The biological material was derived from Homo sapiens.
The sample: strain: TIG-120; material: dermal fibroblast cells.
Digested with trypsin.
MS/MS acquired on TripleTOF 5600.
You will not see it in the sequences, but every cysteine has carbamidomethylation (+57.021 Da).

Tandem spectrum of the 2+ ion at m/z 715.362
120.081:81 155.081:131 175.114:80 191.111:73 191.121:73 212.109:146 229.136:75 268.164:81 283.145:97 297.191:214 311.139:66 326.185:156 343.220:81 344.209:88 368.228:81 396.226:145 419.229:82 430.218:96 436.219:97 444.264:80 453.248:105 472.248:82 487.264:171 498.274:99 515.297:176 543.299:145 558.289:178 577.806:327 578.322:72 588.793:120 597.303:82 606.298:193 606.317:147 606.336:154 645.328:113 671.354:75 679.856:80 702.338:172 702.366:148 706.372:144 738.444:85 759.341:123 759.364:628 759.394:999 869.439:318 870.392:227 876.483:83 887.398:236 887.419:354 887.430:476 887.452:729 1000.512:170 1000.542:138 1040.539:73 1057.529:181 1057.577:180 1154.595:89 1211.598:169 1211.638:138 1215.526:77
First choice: AFGPGLQGGSAGSPAR
Confidence in the match: firm, 99%
Backbone bonds with an ion: 11 of 15; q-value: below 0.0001; Residues the ladder does not order: G12-R16
Assignments: 120.081 -> Imm-F, 191.121 -> a2, 326.185 -> y3-NH3, 396.226 -> internal-PGLQ, 453.248 -> internal-PGLQG, 487.264 -> y5, 515.297 -> a6, 543.299 -> b6, 558.289 -> y6, 577.806 -> y13++, 597.303 -> y14-H2O++, 606.317 -> y14++, 645.328 -> y7, 671.354 -> b7, 679.856 -> y15++, 702.366 -> y8, 759.364 -> y9, 869.439 -> y10-H2O, 870.392 -> y10-NH3, 887.430 -> y10, 1000.512 -> y11, 1057.529 -> y12, 1154.595 -> y13, 1211.598 -> y14